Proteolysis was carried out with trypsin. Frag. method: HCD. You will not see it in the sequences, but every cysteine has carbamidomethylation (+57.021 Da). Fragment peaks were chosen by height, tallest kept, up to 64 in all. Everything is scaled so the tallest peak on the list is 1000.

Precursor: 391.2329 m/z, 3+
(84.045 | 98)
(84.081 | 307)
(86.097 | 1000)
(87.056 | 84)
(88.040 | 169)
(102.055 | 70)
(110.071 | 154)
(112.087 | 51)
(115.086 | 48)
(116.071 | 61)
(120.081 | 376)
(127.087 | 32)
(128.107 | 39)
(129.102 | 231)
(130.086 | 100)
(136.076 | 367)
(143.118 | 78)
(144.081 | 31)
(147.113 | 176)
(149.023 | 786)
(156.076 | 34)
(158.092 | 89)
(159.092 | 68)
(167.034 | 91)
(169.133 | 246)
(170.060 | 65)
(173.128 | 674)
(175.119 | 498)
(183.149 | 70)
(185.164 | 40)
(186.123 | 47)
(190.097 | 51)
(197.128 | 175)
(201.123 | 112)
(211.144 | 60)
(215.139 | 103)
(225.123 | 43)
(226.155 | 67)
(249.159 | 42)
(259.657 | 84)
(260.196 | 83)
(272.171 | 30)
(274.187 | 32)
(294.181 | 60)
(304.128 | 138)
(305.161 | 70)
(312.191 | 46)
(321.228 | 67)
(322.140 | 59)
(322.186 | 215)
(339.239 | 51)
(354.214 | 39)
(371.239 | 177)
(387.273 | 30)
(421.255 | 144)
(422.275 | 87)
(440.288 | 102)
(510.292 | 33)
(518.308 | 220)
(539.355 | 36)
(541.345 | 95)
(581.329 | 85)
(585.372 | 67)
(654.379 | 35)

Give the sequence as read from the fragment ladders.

The precursor at m/z 391.2329, charge 3+, has a neutral mass of 1170.677 Da.

y series, reading in from the C-terminus, initial value water plus a proton (19.018):
y1 175.119: +156.101 = R
y2 322.186: +147.067 = F
y3 421.255: +99.069 = V
y4 518.308: +97.053 = P
Subtracting the last y ion from MH+: 653.38 = an open gap

The b-ion series, read from the N-terminus, with a start of 1.007 (one proton):
b2 226.155: +225.148 = tentatively K + P, order unknown
b3 339.239: +113.084 = L/I
b4 440.288: +101.049 = T
b5 539.355: +99.067 = V
b6 654.379: +115.024 = D

Putting the steps together: {225.148}LTVDPVFR. This is not a full sequence. L = Leu or Ile.

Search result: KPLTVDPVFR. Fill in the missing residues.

Gap 225.148 -> KP (225.148)
Calculated mass 1170.676 Da; observed 1170.677 Da.

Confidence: 0.99
What each peak is:
- 175.119: y1
- 322.186: y2
- 421.255: y3
- 518.308: y4
- 259.657: y4^2
- 226.155: b2
- 339.239: b3
- 440.288: b4
- 539.355: b5
- 654.379: b6
- 158.092: y1-NH3
- 305.161: y2-NH3
- 321.228: b3-H2O
- 422.275: b4-H2O
- 294.181: internal-PLT-H2O
- 312.191: internal-PLT
- 84.081: Imm-K-NH3
- 86.097: Imm-L/I
- 88.040: Imm-D
- 112.087: Imm-R-NH3
- 120.081: Imm-F